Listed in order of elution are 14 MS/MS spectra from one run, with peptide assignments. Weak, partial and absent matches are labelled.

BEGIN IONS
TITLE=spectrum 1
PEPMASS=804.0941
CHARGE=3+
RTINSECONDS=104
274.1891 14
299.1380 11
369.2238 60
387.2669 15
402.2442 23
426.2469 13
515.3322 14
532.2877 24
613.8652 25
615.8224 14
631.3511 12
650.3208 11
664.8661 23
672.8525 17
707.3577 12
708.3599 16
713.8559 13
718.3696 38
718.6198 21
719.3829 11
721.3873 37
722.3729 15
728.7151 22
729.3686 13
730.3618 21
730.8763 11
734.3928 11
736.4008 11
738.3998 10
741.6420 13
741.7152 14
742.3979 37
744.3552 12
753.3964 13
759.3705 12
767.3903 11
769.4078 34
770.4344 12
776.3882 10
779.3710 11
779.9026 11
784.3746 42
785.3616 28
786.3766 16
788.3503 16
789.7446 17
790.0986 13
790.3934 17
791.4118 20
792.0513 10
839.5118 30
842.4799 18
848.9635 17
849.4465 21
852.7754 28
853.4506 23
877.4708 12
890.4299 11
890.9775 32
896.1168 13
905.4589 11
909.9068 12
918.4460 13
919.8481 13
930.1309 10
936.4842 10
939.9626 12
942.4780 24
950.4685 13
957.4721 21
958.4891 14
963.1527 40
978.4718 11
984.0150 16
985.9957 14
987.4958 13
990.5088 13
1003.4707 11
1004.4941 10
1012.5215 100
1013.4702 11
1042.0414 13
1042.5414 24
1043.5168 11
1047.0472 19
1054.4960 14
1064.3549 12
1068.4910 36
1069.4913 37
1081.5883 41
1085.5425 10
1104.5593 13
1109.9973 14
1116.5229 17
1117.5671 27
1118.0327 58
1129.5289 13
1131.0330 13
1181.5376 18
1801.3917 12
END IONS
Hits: unknown

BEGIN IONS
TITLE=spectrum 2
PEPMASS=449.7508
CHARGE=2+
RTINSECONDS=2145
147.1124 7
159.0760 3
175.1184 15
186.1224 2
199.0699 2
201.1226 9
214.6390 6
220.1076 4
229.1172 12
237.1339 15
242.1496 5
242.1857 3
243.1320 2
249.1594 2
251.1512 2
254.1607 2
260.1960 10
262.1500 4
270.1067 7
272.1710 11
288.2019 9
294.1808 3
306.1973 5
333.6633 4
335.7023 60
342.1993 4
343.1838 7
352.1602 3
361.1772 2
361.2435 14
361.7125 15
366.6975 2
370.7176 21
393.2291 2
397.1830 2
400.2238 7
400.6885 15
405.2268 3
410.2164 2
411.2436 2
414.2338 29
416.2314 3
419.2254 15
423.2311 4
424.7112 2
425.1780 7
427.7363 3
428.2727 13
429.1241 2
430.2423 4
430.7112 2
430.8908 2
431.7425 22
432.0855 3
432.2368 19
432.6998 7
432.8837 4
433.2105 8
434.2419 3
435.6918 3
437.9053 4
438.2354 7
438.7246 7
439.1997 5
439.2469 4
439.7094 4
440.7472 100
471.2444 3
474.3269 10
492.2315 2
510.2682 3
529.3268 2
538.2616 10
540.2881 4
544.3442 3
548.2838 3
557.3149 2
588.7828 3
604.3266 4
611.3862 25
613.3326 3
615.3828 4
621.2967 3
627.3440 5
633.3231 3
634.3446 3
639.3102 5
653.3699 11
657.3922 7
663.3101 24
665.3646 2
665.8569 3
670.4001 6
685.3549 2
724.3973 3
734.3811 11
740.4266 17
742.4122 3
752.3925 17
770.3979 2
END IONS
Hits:
  ASEHITLK [95%]
PTMs: none
Matched intensity: 42%
What each peak is: prec-H2O++ = 440.7472 | y7++ = 414.2338 | y5 = 611.3862 | y6++ = 370.7176 | b7 = 752.3925 | y6 = 740.4266 | y6-H2O++ = 361.7125 | y3 = 361.2435 | b7-H2O = 734.3811 | y2 = 260.1960 | b5 = 538.2616 | y4 = 474.3269 | y1 = 147.1124 | b4 = 425.1780 | b3-H2O = 270.1067 | b6 = 639.3102 | y5++ = 306.1973 | y2-H2O = 242.1857 | b6-H2O = 621.2967 | b2 = 159.0760 | a7 = 724.3973 | y7-H2O++ = 405.2268 | a5 = 510.2682 | int. HI = 251.1512 | a4 = 397.1830

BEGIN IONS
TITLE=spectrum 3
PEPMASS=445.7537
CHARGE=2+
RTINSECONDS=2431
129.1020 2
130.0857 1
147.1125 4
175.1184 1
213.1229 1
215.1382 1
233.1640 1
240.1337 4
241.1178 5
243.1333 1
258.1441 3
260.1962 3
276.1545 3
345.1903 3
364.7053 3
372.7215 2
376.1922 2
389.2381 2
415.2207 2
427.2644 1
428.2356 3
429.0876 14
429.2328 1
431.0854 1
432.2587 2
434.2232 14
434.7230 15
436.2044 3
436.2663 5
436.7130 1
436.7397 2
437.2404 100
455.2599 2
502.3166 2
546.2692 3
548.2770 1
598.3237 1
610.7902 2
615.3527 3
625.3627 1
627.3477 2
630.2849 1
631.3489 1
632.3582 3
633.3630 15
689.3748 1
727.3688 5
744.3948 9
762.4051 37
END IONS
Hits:
  KEMLELK [90%]
PTMs: none
Matched intensity: 66%
What each peak is: prec-NH3++ = 437.2404 | y6 = 762.4051 | y5 = 633.3630 | b6 = 744.3948 | b6-NH3 = 727.3688 | b2-NH3 = 241.1178 | b2-H2O = 240.1337 | y1 = 147.1125 | b2 = 258.1441 | y5-H2O = 615.3527 | y2 = 260.1962 | y3 = 389.2381 | y1-H2O = 129.1020 | int. LE = 243.1333 | y1-NH3 = 130.0857 | int. LE-CO = 215.1382

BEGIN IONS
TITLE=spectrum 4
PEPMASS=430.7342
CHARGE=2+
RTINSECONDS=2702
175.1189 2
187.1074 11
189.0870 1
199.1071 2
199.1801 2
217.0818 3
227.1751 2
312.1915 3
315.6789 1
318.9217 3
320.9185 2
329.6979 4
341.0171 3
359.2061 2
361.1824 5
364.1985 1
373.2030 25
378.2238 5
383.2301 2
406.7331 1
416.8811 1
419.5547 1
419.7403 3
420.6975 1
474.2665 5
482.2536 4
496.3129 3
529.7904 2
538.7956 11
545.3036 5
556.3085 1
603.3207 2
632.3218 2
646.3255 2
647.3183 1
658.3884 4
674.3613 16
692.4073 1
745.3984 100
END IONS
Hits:
  VREFAAAP [30%]
What each peak is: b7 = 745.3984 | b7++ = 373.2030 | b6 = 674.3613 | y2 = 187.1074 | b5 = 603.3207 | b7-H2O++ = 364.1985

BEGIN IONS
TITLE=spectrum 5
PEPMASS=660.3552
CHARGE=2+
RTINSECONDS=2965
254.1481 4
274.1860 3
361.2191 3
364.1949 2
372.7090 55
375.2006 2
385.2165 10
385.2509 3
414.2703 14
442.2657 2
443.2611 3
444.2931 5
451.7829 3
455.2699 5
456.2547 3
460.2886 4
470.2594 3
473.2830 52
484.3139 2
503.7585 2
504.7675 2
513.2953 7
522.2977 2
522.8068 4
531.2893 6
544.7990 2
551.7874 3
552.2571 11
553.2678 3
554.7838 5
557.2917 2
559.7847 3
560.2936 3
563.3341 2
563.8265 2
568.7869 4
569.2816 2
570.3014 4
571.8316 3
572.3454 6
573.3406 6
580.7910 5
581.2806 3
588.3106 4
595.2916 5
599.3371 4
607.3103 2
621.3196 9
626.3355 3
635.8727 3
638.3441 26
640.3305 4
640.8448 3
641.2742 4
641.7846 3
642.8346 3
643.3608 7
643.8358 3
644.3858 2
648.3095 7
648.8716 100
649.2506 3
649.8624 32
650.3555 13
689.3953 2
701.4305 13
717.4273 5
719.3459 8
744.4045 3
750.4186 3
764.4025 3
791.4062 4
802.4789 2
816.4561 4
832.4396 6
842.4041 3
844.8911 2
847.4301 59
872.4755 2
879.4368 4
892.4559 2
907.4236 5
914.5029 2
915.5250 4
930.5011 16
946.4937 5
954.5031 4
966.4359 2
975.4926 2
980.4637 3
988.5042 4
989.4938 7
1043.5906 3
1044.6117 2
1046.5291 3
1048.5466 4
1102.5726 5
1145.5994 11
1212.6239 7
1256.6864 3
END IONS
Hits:
  TVIFDRDQAVR [98%]
PTMs: none
Matched intensity: 33%
What each peak is: b7 = 847.4301 | y6++ = 372.7090 | y4 = 473.2830 | b10 = 1145.5994 | y8-NH3 = 989.4938 | y4-H2O = 455.2699 | y9-NH3 = 1102.5726 | y5 = 588.3106 | y8-H2O = 988.5042 | y5-H2O = 570.3014 | y2 = 274.1860 | y9++ = 560.2936 | y7-NH3 = 842.4041 | y6 = 744.4045 | b9 = 1046.5291 | y4-NH3 = 456.2547 | y9-NH3++ = 551.7874 | b4-H2O = 443.2611 | y6-NH3++ = 364.1949 | y8++ = 503.7585 | b8 = 975.4926

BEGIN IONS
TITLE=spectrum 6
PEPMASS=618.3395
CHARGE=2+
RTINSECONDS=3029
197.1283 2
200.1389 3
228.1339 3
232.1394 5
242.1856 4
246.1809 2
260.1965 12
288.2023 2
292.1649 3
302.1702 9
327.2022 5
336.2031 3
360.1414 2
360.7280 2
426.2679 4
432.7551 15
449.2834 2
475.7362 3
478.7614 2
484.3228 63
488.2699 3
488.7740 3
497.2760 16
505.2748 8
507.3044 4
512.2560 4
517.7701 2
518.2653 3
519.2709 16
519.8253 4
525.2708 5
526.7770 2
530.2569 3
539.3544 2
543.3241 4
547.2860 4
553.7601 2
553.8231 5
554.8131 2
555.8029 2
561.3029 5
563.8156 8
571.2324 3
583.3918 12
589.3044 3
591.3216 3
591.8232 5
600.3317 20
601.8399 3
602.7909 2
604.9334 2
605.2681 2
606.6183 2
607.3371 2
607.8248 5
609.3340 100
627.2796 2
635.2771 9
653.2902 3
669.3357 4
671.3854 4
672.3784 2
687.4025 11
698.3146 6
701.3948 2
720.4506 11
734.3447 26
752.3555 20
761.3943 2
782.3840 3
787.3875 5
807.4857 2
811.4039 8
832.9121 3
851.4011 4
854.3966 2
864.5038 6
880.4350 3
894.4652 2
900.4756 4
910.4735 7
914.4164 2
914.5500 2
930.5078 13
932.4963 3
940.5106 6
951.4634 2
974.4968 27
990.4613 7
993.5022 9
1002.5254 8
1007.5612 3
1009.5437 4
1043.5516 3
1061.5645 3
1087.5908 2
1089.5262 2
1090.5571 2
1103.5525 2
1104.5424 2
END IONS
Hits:
  EIEGSHVPVLR [99%]
PTMs: none
Matched intensity: 46%
What each peak is: prec-H2O++ = 609.3340 | y4 = 484.3228 | b7-H2O = 734.3447 | b7 = 752.3555 | y9++ = 497.2760 | y8++ = 432.7551 | y5 = 583.3918 | y6 = 720.4506 | b6-H2O = 635.2771 | y8 = 864.5038 | y10++ = 553.8231 | b6 = 653.2902 | y9-H2O++ isotope = 488.7740 | y9-H2O++ = 488.2699 | b10 = 1061.5645 | b10-H2O = 1043.5516 | y2 = 288.2023 | int. VP = 197.1283 | y6++ = 360.7280 | y7 = 807.4857

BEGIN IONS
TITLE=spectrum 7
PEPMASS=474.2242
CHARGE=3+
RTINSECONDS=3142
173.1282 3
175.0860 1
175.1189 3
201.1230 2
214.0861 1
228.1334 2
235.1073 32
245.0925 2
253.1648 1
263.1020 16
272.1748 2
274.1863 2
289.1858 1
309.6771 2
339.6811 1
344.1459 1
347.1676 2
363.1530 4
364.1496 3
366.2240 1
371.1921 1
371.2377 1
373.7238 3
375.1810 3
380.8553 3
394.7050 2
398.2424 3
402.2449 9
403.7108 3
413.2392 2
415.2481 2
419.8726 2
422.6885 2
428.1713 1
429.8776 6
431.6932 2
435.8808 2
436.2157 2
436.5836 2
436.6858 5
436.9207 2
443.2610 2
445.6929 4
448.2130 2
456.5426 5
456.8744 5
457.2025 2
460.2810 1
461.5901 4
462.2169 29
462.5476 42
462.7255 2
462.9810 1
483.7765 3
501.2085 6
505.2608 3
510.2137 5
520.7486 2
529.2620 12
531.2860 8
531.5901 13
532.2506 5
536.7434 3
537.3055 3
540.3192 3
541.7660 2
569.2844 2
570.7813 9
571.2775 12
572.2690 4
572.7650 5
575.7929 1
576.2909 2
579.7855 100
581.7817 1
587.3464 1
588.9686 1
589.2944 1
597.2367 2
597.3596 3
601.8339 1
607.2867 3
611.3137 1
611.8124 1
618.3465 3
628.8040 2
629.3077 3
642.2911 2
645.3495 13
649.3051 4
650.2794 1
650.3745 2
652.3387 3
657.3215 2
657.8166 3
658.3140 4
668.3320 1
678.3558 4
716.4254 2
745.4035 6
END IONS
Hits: unknown

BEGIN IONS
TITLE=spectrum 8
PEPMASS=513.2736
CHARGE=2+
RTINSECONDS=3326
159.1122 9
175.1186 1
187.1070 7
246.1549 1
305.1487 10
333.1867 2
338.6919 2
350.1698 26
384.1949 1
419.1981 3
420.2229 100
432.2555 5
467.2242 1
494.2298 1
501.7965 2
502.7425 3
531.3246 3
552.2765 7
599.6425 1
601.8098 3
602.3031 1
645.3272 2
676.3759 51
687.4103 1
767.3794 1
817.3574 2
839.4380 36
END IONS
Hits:
  SVYPYQIR [90%]
PTMs: none
Matched intensity: 82%
What each peak is: y6++ = 420.2229 | y5 = 676.3759 | y6 = 839.4380 | b3 = 350.1698 | a2 = 159.1122 | b2 = 187.1070 | y5++ = 338.6919 | y1 = 175.1186

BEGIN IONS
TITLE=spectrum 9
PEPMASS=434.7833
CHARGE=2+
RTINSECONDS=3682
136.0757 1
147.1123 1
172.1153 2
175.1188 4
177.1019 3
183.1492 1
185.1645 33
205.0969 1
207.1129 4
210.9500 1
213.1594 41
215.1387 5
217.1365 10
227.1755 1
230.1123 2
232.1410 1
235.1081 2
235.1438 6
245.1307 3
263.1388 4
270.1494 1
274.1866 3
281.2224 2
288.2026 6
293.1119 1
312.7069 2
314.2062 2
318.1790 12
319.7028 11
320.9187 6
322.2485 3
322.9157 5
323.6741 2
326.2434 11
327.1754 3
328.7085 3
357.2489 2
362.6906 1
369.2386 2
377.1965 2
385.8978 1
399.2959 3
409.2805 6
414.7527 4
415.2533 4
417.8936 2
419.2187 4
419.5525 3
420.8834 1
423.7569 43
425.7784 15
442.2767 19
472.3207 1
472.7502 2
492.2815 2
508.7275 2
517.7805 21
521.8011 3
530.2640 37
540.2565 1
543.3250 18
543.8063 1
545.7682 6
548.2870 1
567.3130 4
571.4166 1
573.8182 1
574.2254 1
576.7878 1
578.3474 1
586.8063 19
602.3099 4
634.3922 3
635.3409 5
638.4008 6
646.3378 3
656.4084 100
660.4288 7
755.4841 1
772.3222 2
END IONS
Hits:
  IVLTPLGR [90%]
PTMs: none
Matched intensity: 49%
What each peak is: y6 = 656.4084 | b2 = 213.1594 | a2 = 185.1645 | y4 = 442.2767 | y5 = 543.3250 | prec-H2O++ = 425.7784 | y6-H2O++ = 319.7028 | b3 = 326.2434 | y6-H2O = 638.4008 | b4-H2O = 409.2805 | int. LT = 215.1387 | y1 = 175.1188 | y6++ = 328.7085 | y7-H2O++ = 369.2386 | int. VLT = 314.2062 | y2 = 232.1410 | y7 = 755.4841

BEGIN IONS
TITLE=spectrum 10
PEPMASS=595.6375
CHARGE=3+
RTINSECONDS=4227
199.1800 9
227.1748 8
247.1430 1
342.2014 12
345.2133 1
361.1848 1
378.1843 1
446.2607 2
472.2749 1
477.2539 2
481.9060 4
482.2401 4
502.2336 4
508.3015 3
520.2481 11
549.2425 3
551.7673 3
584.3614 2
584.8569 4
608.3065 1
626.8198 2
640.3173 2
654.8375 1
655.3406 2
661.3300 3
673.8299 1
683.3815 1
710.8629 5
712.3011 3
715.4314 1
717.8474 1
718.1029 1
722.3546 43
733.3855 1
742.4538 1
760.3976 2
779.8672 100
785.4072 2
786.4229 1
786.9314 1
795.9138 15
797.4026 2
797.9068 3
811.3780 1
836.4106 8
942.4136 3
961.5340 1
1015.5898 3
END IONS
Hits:
  ILDPMIVGDEHYGVAR [90%]
PTMs: none
Matched intensity: 72%
What each peak is: y14++ = 779.8672 | y13++ = 722.3546 | b3 = 342.2014 | y14+++ = 520.2481 | a2 = 199.1800 | b2 = 227.1748 | y15++ = 836.4106 | y13+++ isotope = 482.2401 | y13+++ = 481.9060 | y9++ = 502.2336 | y10++ = 551.7673 | b6 = 683.3815 | y12++ = 673.8299 | y11++ = 608.3065

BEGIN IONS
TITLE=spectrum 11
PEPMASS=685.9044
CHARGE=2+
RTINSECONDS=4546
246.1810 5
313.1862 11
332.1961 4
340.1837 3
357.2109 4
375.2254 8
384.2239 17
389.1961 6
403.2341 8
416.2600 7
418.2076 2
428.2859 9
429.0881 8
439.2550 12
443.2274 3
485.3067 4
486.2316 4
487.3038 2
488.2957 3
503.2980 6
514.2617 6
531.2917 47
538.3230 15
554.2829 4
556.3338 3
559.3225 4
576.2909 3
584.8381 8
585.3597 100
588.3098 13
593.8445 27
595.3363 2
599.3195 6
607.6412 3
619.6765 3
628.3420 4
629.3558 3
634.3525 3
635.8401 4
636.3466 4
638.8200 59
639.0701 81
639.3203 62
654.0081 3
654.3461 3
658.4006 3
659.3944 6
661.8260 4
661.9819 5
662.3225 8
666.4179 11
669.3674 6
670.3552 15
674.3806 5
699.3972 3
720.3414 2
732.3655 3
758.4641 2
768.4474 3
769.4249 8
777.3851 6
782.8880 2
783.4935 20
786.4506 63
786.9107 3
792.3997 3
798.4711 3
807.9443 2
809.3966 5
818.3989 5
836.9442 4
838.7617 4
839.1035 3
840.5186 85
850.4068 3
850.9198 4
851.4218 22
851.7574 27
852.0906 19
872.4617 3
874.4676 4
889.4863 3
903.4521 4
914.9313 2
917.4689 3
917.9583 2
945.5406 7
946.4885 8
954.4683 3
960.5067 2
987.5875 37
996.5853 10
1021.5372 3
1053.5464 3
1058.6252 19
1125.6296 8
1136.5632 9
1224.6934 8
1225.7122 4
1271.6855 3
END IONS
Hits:
  IAQAFGVVPIEVK [99%]
PTMs: none
Matched intensity: 51%
What each peak is: y5 = 585.3597 | y8 = 840.5186 | b8 = 786.4506 | b5 = 531.2917 | y9 = 987.5875 | y11++ = 593.8445 | y7 = 783.4935 | y10 = 1058.6252 | b4 = 384.2239 | b7-NH3 = 670.3552 | b6 = 588.3098 | int. VPIE = 439.2550 | b3 = 313.1862 | y6-H2O = 666.4179 | b10 = 996.5853 | b12 = 1224.6934 | y3 = 375.2254 | y11-H2O++ = 584.8381 | b8-NH3 = 769.4249 | b11 = 1125.6296 | int. FGVV = 403.2341 | b7-H2O = 669.3674 | a5 = 503.2980 | b5-NH3 = 514.2617 | y2 = 246.1810 | y3-H2O = 357.2109 | int. PIE = 340.1837 | int. AQAF = 418.2076

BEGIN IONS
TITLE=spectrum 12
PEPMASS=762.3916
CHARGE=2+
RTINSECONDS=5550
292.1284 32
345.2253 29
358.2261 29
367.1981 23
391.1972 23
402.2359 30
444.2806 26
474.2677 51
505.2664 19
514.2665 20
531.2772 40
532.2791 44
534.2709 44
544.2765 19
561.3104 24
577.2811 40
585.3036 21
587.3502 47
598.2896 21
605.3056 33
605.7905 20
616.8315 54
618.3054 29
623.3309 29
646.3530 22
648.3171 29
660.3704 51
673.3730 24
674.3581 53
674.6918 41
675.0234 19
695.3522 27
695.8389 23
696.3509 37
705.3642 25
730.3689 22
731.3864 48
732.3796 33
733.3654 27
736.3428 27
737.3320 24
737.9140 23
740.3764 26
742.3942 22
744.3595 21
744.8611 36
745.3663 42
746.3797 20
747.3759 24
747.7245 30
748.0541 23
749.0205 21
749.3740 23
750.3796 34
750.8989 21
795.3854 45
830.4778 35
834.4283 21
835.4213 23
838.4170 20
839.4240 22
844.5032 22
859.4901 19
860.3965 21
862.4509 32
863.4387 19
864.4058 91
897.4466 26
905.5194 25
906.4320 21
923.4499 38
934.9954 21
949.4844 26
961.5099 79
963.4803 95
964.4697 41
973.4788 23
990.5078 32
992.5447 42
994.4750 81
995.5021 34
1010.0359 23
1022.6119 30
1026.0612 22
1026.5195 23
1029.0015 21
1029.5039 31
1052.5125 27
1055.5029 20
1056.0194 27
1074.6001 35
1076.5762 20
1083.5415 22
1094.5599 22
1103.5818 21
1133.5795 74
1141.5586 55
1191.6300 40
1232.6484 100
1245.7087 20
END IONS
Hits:
  YQVGLVQMADMLR [90%]
PTMs: none
Matched intensity: 22%
What each peak is: y11 = 1232.6484 | y8 = 963.4803 | y7 = 864.4058 | y10 = 1133.5795 | y11++ = 616.8315 | b6 = 660.3704 | y4 = 534.2709 | y5 = 605.3056 | b9 = 990.5078 | b2 = 292.1284 | y6 = 736.3428 | b5 = 561.3104 | b9-NH3 = 973.4788 | b3 = 391.1972 | b5-NH3 = 544.2765

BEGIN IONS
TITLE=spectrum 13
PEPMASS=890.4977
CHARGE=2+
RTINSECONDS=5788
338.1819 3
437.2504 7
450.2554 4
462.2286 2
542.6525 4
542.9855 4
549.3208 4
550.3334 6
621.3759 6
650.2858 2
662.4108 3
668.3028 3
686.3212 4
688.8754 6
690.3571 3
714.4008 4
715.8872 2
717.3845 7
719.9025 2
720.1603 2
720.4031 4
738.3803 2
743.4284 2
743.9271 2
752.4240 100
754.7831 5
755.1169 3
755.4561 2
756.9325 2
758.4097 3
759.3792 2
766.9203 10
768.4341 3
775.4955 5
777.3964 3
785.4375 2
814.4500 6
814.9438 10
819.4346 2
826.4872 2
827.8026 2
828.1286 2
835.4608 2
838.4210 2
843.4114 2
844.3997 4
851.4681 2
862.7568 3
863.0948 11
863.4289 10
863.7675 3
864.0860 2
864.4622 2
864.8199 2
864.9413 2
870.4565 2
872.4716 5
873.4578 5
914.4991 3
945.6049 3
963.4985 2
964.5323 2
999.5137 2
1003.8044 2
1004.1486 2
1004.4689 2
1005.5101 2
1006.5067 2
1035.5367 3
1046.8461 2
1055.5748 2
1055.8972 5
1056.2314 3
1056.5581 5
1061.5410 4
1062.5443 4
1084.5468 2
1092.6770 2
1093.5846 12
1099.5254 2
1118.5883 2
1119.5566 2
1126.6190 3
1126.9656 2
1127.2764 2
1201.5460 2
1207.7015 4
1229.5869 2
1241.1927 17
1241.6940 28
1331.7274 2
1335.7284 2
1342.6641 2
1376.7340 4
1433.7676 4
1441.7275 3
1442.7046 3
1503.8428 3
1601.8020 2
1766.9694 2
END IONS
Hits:
  YLPAQDFGILIVTTTK [99%]
PTMs: none
Matched intensity: 30%
What each peak is: y14++ = 752.4240 | y7 = 775.4955 | y5 = 549.3208 | y4 = 450.2554 | y11 = 1207.7015 | y14 = 1503.8428 | y9 = 945.6049 | y6 = 662.4108 | b10 = 1118.5883 | b9 isotope = 1006.5067 | y10 = 1092.6770 | y14-H2O++ isotope = 743.9271 | b9 = 1005.5101 | y14-H2O++ = 743.4284 | y12 = 1335.7284

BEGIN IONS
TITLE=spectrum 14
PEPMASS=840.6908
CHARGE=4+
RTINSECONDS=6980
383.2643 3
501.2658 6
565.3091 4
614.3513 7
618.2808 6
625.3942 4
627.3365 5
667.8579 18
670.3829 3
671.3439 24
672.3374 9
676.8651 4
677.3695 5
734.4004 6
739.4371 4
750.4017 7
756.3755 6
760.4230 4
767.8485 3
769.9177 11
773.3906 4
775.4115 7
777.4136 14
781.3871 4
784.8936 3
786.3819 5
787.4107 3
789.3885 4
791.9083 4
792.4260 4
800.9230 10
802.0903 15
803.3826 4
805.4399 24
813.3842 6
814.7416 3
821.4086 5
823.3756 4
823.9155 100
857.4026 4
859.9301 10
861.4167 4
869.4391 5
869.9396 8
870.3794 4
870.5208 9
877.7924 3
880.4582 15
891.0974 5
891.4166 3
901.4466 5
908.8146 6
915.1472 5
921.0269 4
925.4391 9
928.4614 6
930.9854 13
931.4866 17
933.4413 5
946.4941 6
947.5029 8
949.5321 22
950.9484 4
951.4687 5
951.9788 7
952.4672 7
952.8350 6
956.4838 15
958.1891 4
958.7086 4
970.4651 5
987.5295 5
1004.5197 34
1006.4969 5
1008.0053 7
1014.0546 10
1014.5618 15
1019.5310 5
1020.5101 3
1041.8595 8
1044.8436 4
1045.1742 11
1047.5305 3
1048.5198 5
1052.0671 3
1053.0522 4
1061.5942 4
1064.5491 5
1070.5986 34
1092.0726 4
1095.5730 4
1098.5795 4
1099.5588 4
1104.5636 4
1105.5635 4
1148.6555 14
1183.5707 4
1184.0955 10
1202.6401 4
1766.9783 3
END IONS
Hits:
  AVDAFNPAAVPVTVFTLPEAAWVGLVPDEAHR [90%]
PTMs: none
Matched intensity: 30%
What each peak is: y15++ = 823.9155 | y18++ = 1004.5197 | y17++ isotope = 931.4866 | b10 = 956.4838 | y16++ = 880.4582 | y22+++ = 802.0903 | y17++ = 930.9854 | y27+++ = 952.8350 | b6 = 618.2808 | b8 = 786.3819 | y22++ = 1202.6401 | y20-H2O++ = 1095.5730 | b9 = 857.4026 | y20++ = 1104.5636

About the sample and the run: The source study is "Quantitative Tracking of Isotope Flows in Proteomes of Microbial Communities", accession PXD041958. Conditions of this sample: organism: acid mine drainage microbial community; material: biofilm; time: time point 0; setting: laboratory bioreactor, 40 °C, aerobic. Proteins were cut into peptides with trypsin. Note that the data were acquired on LTQ Orbitrap Velos with CID fragmentation.